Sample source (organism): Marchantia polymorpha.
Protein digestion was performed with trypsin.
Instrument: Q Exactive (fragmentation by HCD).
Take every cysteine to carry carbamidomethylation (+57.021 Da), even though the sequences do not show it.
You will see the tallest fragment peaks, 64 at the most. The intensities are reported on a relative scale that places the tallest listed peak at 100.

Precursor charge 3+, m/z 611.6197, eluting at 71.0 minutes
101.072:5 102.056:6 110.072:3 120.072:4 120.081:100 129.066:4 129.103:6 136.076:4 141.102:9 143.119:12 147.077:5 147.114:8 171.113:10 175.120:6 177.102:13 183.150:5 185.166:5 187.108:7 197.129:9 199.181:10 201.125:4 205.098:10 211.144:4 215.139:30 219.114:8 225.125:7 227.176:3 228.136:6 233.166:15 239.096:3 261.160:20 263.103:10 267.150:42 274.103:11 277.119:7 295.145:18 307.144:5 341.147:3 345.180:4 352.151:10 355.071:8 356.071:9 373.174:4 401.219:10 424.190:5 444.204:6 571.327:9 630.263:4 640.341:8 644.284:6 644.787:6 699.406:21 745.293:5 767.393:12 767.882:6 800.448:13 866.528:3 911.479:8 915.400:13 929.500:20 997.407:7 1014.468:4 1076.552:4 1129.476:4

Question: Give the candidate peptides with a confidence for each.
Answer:
1) EIGFVSADVGLDADHCK (near certain, 99%)

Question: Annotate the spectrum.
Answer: 120.081 -> imm F | 215.139 -> a2 | 915.400 -> y8 | 274.103 -> internal SAD | 147.114 -> y1 | 225.125 -> b2-H2O | 644.787 -> y12++ M+1 | 129.103 -> y1-H2O | 444.204 -> y3 | 102.056 -> a1 | 644.284 -> y12++ | 307.144 -> y2 | 745.293 -> y6 | 373.174 -> internal VSAD | 630.263 -> y5 | 1129.476 -> y10 | 1014.468 -> y9 | 110.072 -> imm H
Looks chimeric with: FFETPQDIVK (2+), giving 295.145 -> b2 | 424.190 -> b3 | 699.406 -> y6 | 800.448 -> y7 | 929.500 -> y8